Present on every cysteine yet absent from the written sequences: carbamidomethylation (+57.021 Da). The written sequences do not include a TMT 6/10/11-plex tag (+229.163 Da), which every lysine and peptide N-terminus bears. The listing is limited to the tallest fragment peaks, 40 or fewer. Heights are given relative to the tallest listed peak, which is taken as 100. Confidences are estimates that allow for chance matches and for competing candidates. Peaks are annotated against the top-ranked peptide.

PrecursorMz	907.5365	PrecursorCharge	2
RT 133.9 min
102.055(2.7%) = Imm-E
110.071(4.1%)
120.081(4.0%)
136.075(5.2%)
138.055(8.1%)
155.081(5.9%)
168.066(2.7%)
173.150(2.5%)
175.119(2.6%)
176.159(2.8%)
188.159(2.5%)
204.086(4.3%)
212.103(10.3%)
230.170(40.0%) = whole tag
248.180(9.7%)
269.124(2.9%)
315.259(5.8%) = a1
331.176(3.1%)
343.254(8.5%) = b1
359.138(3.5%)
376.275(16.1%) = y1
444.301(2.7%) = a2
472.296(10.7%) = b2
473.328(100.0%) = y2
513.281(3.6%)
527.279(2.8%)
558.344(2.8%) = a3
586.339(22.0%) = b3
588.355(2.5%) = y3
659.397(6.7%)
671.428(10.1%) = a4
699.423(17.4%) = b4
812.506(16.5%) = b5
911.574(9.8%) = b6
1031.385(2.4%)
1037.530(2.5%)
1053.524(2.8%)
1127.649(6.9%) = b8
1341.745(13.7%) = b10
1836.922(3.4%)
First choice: LENIIVTDVDPK
Estimated probability: 99%
Modified residues: only the fixed ones
Formula: C76[13C]8H142N16[15N]2O25
Calculated mass: 1813.0603 Da
Error: -1.0 ppm
Explained intensity: 75%
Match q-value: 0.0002
From protein: Intermembrane lipid transfer protein VPS13C (Vps13c, Q8BX70)
Protein positions: 1127-1138
Taxon: Mus musculus
Residues the ladder does not order: T7-D8

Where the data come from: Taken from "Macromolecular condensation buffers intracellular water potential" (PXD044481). The sample was sourced from Mus musculus. Experimental condition: material: primary lung fibroblasts; tmt channels: control, hypoosmotic, hyperosmotic, low temperature, high temperature (duplicates) mixed in one run. The proteins had been digested by trypsin. Acquisition details: instrument Q Exactive, fragmentation HCD.